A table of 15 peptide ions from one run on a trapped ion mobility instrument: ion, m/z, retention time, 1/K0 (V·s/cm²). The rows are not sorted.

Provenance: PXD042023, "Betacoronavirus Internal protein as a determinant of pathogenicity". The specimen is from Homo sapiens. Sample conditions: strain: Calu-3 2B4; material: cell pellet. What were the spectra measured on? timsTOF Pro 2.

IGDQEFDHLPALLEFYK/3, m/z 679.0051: 50.2 min, 1/K0 0.851
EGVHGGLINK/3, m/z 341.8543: 12.7 min, 1/K0 0.721
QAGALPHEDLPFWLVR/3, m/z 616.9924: 46.3 min, 1/K0 0.936
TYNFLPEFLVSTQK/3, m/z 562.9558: 50.0 min, 1/K0 0.843
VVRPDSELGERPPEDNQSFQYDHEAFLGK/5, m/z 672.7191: 34.5 min, 1/K0 0.921
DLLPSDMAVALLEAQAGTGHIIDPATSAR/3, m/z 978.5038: 54.3 min, 1/K0 1.047
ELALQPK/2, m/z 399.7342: 19.1 min, 1/K0 0.773
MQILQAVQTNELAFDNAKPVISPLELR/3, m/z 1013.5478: 50.8 min, 1/K0 1.075
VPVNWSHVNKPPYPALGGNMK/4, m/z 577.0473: 34.1 min, 1/K0 0.878
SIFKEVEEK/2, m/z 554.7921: 37.9 min, 1/K0 0.866
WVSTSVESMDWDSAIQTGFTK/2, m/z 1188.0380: 48.0 min, 1/K0 1.243
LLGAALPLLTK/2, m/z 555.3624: 45.6 min, 1/K0 0.871
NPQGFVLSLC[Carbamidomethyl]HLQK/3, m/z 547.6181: 38.1 min, 1/K0 0.831
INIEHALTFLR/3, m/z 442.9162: 42.1 min, 1/K0 0.776
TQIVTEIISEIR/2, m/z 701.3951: 47.8 min, 1/K0 0.980